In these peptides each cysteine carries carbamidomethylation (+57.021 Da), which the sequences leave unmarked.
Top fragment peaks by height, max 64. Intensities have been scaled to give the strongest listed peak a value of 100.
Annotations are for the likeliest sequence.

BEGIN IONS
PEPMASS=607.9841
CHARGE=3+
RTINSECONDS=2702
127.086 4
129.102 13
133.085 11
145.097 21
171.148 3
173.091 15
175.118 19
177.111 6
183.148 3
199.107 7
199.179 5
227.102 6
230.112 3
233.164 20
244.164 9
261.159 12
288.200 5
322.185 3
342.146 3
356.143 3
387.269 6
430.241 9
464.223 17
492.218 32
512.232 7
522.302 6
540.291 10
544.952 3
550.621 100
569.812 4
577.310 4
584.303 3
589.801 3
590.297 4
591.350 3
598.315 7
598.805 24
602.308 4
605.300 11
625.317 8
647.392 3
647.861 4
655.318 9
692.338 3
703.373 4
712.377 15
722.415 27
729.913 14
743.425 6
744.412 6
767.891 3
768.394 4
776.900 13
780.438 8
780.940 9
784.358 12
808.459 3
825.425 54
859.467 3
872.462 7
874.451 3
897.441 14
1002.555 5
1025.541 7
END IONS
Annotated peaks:
a2 145.097
b2 173.091
y1 175.118
int PEE 356.143
int PEEK(+27.99) 512.232
y4 540.291
y13^3+ 550.621
y9^2+ 569.812
y14^3+ 584.303
prec-NH3^3+ 602.308
int PEEK(+27.99)L 625.317
y10^2+ 647.861
y5 655.318
y11-H2O^2+ 703.373
y11^2+ 712.377
y12-H2O^2+ 767.891
y12-NH3^2+ 768.394
y12^2+ 776.900
y6 784.358
y13^2+ 825.425
y7 897.441
y8 1025.541
Sequence: ATPEEK(+27.99)LKLEDFFAR, probability 90%
Mods: formylation on K6
Formula: C83H128N20O26
Monoisotopic mass: 1820.9309 Da
Precursor error: -0.2 ppm
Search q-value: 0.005
Observed mass: 1820.930 Da
Order not fixed by the main ion series: F12-A14

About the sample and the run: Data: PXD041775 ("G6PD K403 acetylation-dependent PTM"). Sample species: Homo sapiens. Protein digestion was performed with trypsin. MS/MS on Q Exactive, fragmentation by HCD.